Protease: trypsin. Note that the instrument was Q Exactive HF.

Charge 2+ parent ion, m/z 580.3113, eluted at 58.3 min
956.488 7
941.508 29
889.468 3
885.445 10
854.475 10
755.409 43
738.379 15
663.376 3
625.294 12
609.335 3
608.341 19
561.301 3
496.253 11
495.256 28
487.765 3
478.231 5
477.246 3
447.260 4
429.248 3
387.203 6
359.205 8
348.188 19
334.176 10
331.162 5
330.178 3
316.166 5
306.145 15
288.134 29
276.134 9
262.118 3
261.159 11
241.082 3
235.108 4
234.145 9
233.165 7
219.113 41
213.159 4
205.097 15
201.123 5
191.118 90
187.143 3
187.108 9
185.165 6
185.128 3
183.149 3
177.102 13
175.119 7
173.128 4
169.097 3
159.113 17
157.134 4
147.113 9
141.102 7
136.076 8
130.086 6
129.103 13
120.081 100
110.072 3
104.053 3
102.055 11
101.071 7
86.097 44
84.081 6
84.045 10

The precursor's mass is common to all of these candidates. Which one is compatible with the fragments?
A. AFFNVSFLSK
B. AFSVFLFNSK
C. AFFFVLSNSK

B, AFSVFLFNSK. b and y ions matched in the spectrum: 4 for A, 10 for B and 5 for C.

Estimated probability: 99%
Fragment ions:
mz,ion
84.081,immonium K-NH3
86.097,immonium L/I
120.081,immonium F
129.103,y1-H2O
130.086,y1-NH3
147.113,y1
159.113,internal SV-CO
169.097,internal SV-H2O
187.108,internal SV
191.118,a2
219.113,b2
233.165,internal FL-CO
234.145,y2
235.108,internal FS
261.159,internal FL
262.118,internal FN
288.134,b3-H2O
306.145,b3
316.166,internal FSV-H2O
330.178,y3-H2O
331.162,y3-NH3
334.176,internal FSV
348.188,y3
387.203,b4-H2O
447.260,internal SVFL
477.246,y4-H2O
478.231,y4-NH3
495.256,y4
608.341,y5
738.379,y6-NH3
755.409,y6
854.475,y7
941.508,y8